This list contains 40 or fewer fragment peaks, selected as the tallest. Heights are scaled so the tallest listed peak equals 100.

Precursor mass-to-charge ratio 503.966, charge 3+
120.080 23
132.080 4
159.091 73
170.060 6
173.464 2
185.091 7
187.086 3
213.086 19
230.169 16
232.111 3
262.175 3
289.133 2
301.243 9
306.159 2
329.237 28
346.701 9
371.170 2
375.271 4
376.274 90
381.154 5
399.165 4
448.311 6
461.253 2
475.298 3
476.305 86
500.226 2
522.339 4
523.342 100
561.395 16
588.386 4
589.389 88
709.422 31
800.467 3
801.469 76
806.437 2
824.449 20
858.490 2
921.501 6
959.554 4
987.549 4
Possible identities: {"(+229.16)-VFIPDWFK(+229.16)": "almost certain, 99%"}
Modified residues: a TMT 6/10/11-plex tag on the N-terminus and a TMT 6/10/11-plex tag on K8 | Elemental formula: C71[13C]8H114N12[15N]2O15 | Calculated mass: 1508.8797 Da | Share of listed intensity explained: 93% | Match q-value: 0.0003 | From protein: Dienelactone hydrolase domain-containing protein (CTHT_0013300, G0S1E4) | Residues: 167-174 | Measured neutral mass: 1508.876 Da | Residues whose order the peaks leave open: none
Fragment matches:
ion	m/z
y2	523.34
y1	376.27
b3	589.39
b2	476.31
b5	801.47
W immonium	159.09
y3	709.42
b1	329.24
F immonium	120.08
y4	824.45
int(PD)	213.09
tag ion	230.17
a3	561.40
y3-17(2+)	346.70
a1	301.24
int(PD-28)	185.09
a2	448.31
y5	921.50
int(PDW)	399.17
b6	987.55
a6	959.55
y2(2+)	262.18
y5(2+)	461.25
y4-18	806.44

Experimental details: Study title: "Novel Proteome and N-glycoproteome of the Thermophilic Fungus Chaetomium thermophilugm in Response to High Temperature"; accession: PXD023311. Sample from Thermochaetoides thermophila. Experimental condition: strain: CGMCC 3.17990; material: mycelium; medium: CCM medium; time: 3 days growth; temperature: 30, 50 and 55 °C mixed in one TMT set; fraction: 7. The enzyme used for digestion was trypsin. Acquisition: HCD on Q Exactive Plus.